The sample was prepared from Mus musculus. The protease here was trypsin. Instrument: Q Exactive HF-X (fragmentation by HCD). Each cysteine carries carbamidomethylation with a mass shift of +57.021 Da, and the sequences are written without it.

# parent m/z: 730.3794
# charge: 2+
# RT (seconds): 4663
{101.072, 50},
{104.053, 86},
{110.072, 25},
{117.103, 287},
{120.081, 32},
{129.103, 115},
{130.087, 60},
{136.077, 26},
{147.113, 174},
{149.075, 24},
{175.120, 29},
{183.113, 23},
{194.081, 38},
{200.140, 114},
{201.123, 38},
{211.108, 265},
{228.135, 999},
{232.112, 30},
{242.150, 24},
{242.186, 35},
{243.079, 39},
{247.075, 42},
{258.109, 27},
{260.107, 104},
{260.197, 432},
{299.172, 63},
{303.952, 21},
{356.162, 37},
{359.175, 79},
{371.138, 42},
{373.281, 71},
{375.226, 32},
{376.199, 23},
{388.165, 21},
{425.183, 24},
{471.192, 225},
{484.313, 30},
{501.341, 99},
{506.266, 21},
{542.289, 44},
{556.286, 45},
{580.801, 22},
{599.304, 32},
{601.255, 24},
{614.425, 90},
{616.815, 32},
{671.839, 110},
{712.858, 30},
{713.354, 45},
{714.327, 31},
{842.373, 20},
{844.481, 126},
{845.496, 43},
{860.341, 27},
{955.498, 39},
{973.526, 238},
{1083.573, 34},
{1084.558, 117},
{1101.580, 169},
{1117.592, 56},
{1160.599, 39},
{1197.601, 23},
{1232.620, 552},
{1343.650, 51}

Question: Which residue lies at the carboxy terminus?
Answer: Lysine (K).

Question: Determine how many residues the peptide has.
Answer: 12 residues long.

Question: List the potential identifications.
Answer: VQMQEDDIQLLK 0.99

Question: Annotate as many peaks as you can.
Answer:
y1 147.113
y2 260.197
y3 373.281
y4 501.341
y5 614.425
y7 844.481
y8 973.526
y9 1101.580
y10 1232.620
y10++ 616.815
b2 228.135
b3 359.175
y1-H2O 129.103
y1-NH3 130.087
y2-H2O 242.186
y4-NH3 484.313
y9-H2O 1083.573
y9-NH3 1084.558
y9-H2O++ 542.289
y11-NH3 1343.650
y11-H2O++ 671.839
b2-NH3 211.108
a2 200.140
int QM-CO 232.112
int IQ 242.150
int QE 258.109
int QM 260.107
int QMQ 388.165
Imm-Q 101.072
Imm-M 104.053